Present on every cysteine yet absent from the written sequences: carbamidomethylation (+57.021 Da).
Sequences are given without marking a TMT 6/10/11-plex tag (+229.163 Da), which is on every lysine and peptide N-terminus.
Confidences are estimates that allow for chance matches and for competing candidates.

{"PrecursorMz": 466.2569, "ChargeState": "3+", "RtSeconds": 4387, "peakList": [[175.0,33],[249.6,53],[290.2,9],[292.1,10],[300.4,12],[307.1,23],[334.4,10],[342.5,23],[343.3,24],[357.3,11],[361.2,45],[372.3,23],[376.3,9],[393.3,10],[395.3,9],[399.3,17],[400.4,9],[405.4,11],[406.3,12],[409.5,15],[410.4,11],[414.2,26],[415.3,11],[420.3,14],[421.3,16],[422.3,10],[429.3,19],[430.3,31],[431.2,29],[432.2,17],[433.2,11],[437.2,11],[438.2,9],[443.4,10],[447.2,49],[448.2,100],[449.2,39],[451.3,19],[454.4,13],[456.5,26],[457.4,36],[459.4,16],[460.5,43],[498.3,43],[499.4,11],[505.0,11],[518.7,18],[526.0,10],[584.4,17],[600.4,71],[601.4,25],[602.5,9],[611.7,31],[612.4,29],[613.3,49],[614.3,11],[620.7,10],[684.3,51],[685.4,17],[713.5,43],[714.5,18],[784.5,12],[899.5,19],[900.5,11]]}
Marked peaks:
y1 175.0
y2 290.2
y3 361.2
y4 498.3
y4^2 249.6
y5 613.3
y5^2 307.1
y6 684.3
y7^2 399.3
b1 343.3
b2 414.2
b3 600.4
b4 713.5
b5 784.5
b6 899.5
b9^2 611.7
parent-H2O^3 460.5
y4 iso1 499.4
b3 iso1 601.4
y5 iso1 614.3
y6 iso1 685.4
b4 iso1 714.5
b6 iso1 900.5
Candidate sequences:
  LAWLADHADR (prob. 0.99)
Precursor error: +1.9 ppm; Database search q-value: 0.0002; Neutral mass: 1395.749 Da; Order taken from the database: none

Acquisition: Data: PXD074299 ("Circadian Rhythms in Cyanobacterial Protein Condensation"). Sample organism: Synechococcus elongatus PCC 7942 = FACHB-805. Sample details: strain: PCC 7942; time: dawn; extract: soluble supernatant fraction. The proteins underwent trypsin digestion. Spectra were recorded on Orbitrap Fusion Lumos using CID fragmentation. Low-resolution MS/MS; allow 0.5 m/z on fragment masses.